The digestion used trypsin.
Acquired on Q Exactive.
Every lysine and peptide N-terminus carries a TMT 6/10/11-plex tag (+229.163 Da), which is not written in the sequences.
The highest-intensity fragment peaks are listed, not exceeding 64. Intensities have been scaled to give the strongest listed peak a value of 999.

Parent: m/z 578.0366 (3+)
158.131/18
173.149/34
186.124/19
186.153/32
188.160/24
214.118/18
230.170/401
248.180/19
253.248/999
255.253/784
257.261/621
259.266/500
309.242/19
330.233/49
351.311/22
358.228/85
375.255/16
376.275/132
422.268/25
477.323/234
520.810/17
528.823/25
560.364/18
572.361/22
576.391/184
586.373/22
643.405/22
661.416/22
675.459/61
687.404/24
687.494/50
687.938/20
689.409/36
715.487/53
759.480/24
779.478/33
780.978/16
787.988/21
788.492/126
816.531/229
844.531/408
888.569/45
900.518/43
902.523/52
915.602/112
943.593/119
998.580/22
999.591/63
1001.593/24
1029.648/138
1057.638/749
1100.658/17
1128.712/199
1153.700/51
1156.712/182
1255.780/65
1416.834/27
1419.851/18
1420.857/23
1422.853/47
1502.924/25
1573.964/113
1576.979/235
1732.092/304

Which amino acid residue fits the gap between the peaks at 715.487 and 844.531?
Measured gap 129.044 versus residue mass 129.043: a match to glutamate (E).

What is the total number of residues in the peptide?
The peptide is 9 residues long.

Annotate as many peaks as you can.
y1 +K at 376.275, y2 +T at 477.323, y3 +V at 576.391, y4 +V at 675.459, y6 +VN at 888.569, y8 2+ +KE at 687.938, b1 +Q at 358.228, b2 +K at 715.487, b3 +E at 844.531, b4 +V at 943.593, b5 +N at 1057.638, b6 +V at 1156.712, b7 +V at 1255.780, b5-NH3 2+ at 520.810, a1 at 330.233, a2 at 687.494, a3 at 816.531, a4 at 915.602, a5 at 1029.648, a6 at 1128.712, precursor-NH3 3+ at 572.361, precursor at 1732.092, internal-KEV at 586.373, intact tag at 230.170

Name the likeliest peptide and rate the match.
1. QKEVNVVTK 99%